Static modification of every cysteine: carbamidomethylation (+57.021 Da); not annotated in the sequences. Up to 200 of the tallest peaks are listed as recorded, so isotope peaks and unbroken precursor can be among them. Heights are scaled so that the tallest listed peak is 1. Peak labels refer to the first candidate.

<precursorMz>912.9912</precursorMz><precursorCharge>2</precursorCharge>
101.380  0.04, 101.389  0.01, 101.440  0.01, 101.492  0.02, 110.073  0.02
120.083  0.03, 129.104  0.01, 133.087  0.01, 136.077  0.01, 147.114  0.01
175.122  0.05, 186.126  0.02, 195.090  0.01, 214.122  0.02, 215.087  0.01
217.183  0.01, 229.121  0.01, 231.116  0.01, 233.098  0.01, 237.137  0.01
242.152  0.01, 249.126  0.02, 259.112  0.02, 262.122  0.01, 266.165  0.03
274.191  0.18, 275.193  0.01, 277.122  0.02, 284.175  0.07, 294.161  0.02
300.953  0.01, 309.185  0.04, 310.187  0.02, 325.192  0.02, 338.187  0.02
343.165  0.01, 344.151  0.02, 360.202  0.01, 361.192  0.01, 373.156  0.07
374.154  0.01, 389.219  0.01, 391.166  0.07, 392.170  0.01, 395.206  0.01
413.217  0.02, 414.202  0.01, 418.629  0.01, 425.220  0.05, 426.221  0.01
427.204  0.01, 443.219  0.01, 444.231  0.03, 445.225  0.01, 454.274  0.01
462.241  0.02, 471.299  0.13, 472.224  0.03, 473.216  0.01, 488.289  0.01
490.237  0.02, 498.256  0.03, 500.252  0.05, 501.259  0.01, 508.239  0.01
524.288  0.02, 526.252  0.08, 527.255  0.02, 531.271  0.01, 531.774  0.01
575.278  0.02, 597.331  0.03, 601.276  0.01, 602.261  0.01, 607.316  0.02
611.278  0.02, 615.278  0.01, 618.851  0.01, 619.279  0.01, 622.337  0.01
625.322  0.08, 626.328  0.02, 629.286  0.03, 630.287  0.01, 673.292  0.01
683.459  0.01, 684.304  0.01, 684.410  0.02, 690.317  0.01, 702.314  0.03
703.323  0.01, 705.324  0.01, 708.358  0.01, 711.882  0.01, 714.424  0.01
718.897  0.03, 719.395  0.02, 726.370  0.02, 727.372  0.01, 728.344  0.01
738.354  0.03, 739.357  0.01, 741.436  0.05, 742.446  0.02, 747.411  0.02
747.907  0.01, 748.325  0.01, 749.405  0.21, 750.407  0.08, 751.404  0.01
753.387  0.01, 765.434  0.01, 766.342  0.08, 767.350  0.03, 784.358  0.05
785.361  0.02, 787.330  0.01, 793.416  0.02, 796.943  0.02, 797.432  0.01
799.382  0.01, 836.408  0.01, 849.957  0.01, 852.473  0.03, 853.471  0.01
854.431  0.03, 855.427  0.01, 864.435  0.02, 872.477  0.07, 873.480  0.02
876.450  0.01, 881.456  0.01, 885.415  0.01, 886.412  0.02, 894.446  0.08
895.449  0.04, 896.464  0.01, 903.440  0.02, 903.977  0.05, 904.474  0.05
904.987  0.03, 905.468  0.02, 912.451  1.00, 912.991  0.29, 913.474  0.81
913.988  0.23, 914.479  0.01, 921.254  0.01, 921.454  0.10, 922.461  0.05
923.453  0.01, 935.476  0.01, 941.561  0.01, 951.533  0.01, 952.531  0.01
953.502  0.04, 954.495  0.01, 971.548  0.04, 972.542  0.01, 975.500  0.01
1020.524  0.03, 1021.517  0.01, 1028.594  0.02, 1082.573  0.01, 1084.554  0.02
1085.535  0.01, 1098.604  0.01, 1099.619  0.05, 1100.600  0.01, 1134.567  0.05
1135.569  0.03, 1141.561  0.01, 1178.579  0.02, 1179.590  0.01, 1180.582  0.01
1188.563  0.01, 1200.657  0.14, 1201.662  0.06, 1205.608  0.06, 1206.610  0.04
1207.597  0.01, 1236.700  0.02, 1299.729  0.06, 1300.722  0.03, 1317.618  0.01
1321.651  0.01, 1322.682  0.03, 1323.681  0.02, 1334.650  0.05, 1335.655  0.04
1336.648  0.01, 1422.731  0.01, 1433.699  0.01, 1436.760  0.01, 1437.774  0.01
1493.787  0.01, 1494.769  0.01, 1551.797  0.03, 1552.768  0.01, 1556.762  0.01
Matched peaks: 175.12 is y1 +R; 274.19 is y2 +V; 389.22 is y3 +D; 488.29 is y4 +V; 684.41 is y6 +PV; 741.44 is y7 +G; 872.48 is y8 +M; 971.55 is y9 +V; 1099.62 is y10 +Q; 1200.66 is y11 +T; 1299.73 is y12 +V; 718.90 is y13²⁺ +H; 747.41 is y14²⁺ +G; 796.94 is y15²⁺ +V; 233.10 is b2 +MT; 526.25 is b5 +VGH; 625.32 is b6 +V; 726.37 is b7 +T; 854.43 is b8 +Q; 953.50 is b9 +V; 1141.56 is b11 +MG; 1436.76 is b14 +PVV; 1551.80 is b15 +D; 1082.57 is y10-NH3; 215.09 is b2-H2O; 508.24 is b5-H2O; 607.32 is b6-H2O; 708.36 is b7-H2O; 498.26 is a5; 597.33 is a6; 903.98 is parent-H2O²⁺; 912.99 is parent²⁺; 294.16 is VGH internal; 110.07 is imm. H; 275.19 is y2 13C; 527.26 is b5 13C; 626.33 is b6 13C; 719.40 is y13²⁺ 13C; 727.37 is b7 13C; 742.45 is y7 13C; 747.91 is y14²⁺ 13C; 855.43 is b8 13C; 873.48 is y8 13C; 904.47 is parent-H2O²⁺ 13C; 1201.66 is y11 13C; 1300.72 is y12 13C; 1437.77 is b14 13C
ID: MTVGHVTQVMGPVVDVR (confident, 99%)
Calculated mass: 1823.9386 Da
Cleavages seen: 14 of 16
Likely also present: EFNVEANVGDPQVSYR/2 at m/z 912.45, with 277.12 is b2; 338.19 is y2; 391.17 is b3; 425.22 is y3; 490.24 is b4; 524.29 is y4; 619.28 is b5; 690.32 is b6; 749.41 is y6; 864.44 is y7; 921.45 is y8; 1020.52 is y9; 1134.57 is y10; 1205.61 is y11; 1334.65 is y12

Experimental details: Sample details: material: bacterial cells; medium: meat simulation medium; time: exponential growth phase. Enzyme: trypsin. The mass spectrometer used was Q Exactive HF-X, with HCD as the fragmentation method.